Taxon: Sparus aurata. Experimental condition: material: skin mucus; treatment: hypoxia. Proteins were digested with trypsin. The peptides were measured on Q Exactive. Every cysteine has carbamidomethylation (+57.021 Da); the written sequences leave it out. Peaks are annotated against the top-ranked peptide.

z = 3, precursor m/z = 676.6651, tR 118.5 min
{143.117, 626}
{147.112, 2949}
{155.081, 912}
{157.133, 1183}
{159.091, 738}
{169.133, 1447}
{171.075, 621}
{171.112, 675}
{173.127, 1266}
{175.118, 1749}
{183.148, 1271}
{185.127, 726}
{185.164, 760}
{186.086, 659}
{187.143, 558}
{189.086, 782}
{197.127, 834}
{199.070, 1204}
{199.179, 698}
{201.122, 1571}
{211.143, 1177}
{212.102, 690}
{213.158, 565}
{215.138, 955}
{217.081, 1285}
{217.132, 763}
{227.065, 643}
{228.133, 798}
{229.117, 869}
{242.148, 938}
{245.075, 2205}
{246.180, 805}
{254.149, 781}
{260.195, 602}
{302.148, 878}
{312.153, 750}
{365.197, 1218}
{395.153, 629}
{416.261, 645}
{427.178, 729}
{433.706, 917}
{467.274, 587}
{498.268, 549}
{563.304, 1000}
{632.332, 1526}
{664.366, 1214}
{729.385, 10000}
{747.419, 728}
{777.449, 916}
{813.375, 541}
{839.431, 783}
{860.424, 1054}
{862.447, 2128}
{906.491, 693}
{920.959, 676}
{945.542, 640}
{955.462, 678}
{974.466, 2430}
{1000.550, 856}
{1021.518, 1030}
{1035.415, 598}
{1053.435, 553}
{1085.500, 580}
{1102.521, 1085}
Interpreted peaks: [(175.118, "y1"), (217.081, "a2"), (227.065, "b2-H2O"), (245.075, "b2"), (254.149, "internal-PVG"), (302.148, "internal-GPF"), (365.197, "y6++"), (395.153, "b4-H2O"), (416.261, "y3"), (498.268, "internal-PVGPF"), (632.332, "y5"), (729.385, "y6"), (813.375, "b8"), (860.424, "y7"), (974.466, "y8"), (1085.500, "y9-NH3"), (1102.521, "y9")]
Putative peptide: EDAPVGPFLQNMPSEQIR
P(correct): 0.99
Calculated mass: 2026.9782 Da
Intensity explained: 39%
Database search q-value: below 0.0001
From protein: Eukaryotic translation initiation factor 3 subunit A (EIF3A, A0A671XTV4)
Protein positions: 503-520
Taxon: Sparus aurata
Precursor neutral mass: 2026.973 Da
Order not shown by the fragments: E1-D2, A3-F8, S14-E15, Q16-I17